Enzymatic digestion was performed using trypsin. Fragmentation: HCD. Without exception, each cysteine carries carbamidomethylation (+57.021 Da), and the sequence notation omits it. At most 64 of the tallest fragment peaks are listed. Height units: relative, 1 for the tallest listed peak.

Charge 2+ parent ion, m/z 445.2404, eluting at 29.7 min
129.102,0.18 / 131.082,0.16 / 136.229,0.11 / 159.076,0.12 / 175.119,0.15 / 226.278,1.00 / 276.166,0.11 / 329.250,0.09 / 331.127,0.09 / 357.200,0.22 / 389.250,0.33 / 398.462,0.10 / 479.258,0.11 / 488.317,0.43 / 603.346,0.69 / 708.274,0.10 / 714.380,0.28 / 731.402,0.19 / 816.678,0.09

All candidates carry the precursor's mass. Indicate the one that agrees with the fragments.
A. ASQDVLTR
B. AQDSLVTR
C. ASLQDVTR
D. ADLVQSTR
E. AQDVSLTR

Answer A: ASQDVLTR. Match counts for b and y ions: 7 for A, 3 for B, 4 for C, 2 for D and 3 for E.

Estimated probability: 0.99
Annotated peaks: 175.119 y1 | 276.166 y2 | 389.250 y3 | 488.317 y4 | 603.346 y5 | 731.402 y6 | 159.076 b2 | 714.380 y6-NH3 | 357.200 y6-H2O++ | 131.082 a2 | 331.127 internal SQD